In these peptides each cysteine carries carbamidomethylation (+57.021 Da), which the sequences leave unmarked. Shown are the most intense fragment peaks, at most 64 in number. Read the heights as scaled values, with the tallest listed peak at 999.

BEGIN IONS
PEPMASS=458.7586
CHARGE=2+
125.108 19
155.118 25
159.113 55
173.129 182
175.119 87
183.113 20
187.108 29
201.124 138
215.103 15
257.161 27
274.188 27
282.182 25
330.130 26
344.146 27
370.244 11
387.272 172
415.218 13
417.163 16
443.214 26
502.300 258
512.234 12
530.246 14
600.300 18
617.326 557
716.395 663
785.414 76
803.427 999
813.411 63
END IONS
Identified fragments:
mz,ion
175.119,y1 +R
274.188,y2 +V
387.272,y3 +L
502.300,y4 +D
617.326,y5 +D
716.395,y6 +V
803.427,y7 +S
201.124,b2 +LS
415.218,b4 +VD
530.246,b5 +D
257.161,y2-NH3
370.244,y3-NH3
600.300,y5-NH3
785.414,y7-H2O
183.113,b2-H2O
282.182,b3-H2O
512.234,b5-H2O
173.129,a2
159.113,int(SV-CO)
187.108,int(SV)
215.103,int(VD)
330.130,int(VDD)
344.146,int(DDL)
417.163,int(SVDD)
443.214,int(VDDL)
Best match: LSVDDLVR [99%]
Mods: none
Error: +0.1 ppm
Backbone bonds with an ion: 7 of 7
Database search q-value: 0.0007
Protein: Diamine acetyltransferase 2-like (LOC113493024, A0A7E5VE66)
Protein positions: 44-51
Organism: Trichoplusia ni
Precursor neutral mass: 915.503 Da
Residues whose order the peaks leave open: none

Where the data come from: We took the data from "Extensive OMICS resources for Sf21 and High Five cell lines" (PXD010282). The study covers Spodoptera frugiperda and Trichoplusia ni. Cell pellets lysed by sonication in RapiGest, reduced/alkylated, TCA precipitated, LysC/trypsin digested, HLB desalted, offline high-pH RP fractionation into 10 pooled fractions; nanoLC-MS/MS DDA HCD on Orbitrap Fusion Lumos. Experimental condition: strain: High Five; material: cells; extract: tryptic peptides, high pH reversed-phase prefractionated; method: MaxQuant Andromeda peak list, HCD FTMS. Digest: trypsin. Processing: isotope clusters collapsed and converted to charge 1; other peaks left as measured.